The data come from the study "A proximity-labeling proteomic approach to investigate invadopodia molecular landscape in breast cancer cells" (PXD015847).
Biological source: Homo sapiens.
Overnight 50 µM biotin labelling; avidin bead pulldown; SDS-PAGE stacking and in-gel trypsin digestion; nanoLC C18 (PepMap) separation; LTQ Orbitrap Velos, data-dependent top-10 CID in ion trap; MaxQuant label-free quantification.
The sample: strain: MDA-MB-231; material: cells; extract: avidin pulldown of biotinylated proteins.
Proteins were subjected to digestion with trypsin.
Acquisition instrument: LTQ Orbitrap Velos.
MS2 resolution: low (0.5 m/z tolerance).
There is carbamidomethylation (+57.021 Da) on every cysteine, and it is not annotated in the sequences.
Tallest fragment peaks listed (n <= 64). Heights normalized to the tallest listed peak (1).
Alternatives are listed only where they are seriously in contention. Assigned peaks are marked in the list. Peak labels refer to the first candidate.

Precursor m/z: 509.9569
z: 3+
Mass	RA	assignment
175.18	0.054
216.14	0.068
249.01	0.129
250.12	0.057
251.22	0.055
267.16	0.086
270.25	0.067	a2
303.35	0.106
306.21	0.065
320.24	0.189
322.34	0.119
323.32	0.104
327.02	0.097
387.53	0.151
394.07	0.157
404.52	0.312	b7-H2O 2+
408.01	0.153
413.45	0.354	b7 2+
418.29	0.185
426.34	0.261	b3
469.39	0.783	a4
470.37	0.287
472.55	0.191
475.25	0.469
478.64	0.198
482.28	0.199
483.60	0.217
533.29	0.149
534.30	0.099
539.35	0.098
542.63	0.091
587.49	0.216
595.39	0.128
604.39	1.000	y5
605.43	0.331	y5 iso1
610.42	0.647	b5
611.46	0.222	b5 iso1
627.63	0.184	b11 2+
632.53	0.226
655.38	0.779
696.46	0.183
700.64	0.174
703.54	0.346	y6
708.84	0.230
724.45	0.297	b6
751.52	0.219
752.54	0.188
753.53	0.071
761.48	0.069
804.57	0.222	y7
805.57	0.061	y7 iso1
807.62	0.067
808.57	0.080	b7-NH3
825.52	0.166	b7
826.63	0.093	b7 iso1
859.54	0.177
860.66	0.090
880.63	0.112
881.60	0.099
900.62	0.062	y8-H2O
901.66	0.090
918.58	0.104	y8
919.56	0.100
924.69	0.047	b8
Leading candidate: (ac)-RVQALNTVNQSKK (likely, 80%); else another sequence or form (unlikely, 20%)
Measured neutral mass: 1526.849 Da